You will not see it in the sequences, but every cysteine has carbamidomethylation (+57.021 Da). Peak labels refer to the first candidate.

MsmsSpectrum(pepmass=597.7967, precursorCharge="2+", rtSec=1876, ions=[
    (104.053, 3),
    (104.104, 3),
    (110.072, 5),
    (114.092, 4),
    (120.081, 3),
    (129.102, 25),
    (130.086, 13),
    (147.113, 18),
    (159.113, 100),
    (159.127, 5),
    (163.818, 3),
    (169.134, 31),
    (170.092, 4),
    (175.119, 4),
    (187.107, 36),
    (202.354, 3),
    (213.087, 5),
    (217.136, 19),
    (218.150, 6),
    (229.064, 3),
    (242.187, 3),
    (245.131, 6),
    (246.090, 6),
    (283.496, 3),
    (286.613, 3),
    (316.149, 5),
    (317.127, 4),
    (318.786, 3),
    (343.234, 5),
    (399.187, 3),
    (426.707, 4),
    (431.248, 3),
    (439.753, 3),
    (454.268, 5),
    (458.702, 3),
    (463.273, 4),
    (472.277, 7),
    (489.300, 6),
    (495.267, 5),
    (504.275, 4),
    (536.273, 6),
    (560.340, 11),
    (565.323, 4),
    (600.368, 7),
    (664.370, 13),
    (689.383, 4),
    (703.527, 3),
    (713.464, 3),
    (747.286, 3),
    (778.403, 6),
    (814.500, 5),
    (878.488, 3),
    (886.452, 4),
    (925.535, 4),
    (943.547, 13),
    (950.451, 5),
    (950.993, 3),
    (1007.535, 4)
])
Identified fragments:
* 104.053 = immonium M
* 129.102 = y1-H2O
* 130.086 = y1-NH3
* 147.113 = y1
* 217.136 = a2
* 218.150 = y2
* 245.131 = b2
* 472.277 = y5-NH3
* 489.300 = y5
* 560.340 = y6
* 689.383 = y7
* 950.451 = y9
Sequence: IMNM[+15.9949]EAGTLAK - very high
PTMs: oxidation on M4
Calculated mass: 1193.5784 Da
Error: +0.3 ppm
Bonds covered: 6 of 10
Source protein: Medium-chain acyl-CoA ligase ACSF2, mitochondrial (ACSF2, Q96CM8)
Organism: Homo sapiens
Order not fixed by the main ion series: I1-M2, N3-M4, G7-L9

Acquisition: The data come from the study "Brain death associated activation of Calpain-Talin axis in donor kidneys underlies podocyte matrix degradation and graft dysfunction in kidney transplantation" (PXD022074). The sample material stems from Homo sapiens. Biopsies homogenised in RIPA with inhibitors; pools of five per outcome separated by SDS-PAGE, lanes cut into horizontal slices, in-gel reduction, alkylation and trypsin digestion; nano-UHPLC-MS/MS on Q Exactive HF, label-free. Sample conditions: run type: fraction series; material: kidney cortex biopsy, pooled; fraction: gel slice 12. enzyme=trypsin. Mass spectrometer: Q Exactive HF.